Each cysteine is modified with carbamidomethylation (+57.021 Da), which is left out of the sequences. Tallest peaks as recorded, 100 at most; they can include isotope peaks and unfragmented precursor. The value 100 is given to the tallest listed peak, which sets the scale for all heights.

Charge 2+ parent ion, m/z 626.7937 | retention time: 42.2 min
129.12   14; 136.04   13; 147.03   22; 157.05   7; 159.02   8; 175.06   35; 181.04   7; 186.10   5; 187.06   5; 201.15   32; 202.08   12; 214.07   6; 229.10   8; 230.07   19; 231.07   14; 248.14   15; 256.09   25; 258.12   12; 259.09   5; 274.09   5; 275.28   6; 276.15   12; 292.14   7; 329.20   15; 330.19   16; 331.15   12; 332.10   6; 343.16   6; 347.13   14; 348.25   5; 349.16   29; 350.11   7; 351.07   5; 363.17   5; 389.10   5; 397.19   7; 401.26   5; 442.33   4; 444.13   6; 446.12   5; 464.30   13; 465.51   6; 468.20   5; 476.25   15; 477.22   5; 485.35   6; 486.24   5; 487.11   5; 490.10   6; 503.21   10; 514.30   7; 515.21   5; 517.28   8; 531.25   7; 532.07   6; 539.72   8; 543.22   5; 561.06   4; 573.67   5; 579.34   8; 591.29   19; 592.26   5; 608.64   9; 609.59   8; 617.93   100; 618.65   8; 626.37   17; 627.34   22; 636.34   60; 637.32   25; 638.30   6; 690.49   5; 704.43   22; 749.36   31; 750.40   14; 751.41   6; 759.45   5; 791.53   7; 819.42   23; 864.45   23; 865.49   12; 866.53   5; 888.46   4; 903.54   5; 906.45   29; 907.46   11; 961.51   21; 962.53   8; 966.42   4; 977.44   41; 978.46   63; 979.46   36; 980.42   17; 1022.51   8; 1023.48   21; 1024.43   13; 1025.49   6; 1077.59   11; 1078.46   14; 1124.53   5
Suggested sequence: QFASDLDEATR (99%)
Modifications: none | Molecular formula: C52H81N15O21 | Calculated mass: 1251.5731 Da | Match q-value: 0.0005 | Measured neutral mass: 1251.573 Da | Termini: one end was not made by the enzyme
Matched peaks:
y1 175.06
y4 476.25
y5 591.29
y6 704.43
y7 819.42
y9 977.44
y10 1124.53
b10 1078.46
b2-H2O 258.12
b5-H2O 531.25
a2 248.14
a7 749.36
y2 or b2 276.15
b3-H2O or y3-H2O 329.20
b3-NH3 or y3-NH3 330.19
y3 or b3 347.13
y8 or b8 906.45
parent-H2O++ 617.93
y4 isotope 477.22
y5 isotope 592.26

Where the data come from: The proteins were cleaved with trypsin. Precursors were fragmented using HCD; instrument: Orbitrap Fusion. Expect fragment mass errors of up to 0.5 m/z.